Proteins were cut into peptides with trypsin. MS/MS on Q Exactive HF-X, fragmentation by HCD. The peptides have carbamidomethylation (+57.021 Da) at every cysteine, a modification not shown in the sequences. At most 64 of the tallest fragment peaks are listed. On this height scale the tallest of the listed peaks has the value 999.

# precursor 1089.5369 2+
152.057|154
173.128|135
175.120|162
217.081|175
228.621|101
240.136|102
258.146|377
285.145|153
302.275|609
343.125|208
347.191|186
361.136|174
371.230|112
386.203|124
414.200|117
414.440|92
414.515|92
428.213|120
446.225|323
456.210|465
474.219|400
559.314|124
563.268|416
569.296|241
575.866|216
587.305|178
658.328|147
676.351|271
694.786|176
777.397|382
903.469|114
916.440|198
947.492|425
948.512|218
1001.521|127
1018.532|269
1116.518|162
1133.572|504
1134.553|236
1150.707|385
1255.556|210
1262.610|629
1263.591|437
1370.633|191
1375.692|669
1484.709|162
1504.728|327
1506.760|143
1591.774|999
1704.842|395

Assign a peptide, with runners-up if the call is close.
SESGLLSELEDAGLTLSEAEK
Confidence in the match: 0.99
Alternatives: n/a

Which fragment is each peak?
b2 (217.081); y2-H2O (258.146); b4-H2O (343.125); y3 (347.191); b4 (361.136); internal-SGLL (371.230); a5 (446.225); b5-H2O (456.210); b5 (474.219); y5 (563.268); b6-H2O (569.296); b6 (587.305); y6-H2O (658.328); y6 (676.351); y7 (777.397); y9 (947.492); y10-NH3 (1001.521); y10 (1018.532); y11 (1133.572); y12 (1262.610); y13 (1375.692); b15-H2O (1484.709); y14 (1504.728); y15 (1591.774); y16 (1704.842)

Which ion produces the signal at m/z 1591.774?
At m/z 1591.774 the ion is y15, which denotes the last 15 residues (SELEDAGLTLSEAEK), charge 1+.

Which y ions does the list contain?
y3, y5, y6, y7, y9, y10, y11, y12, y13, y14, y15 and y16.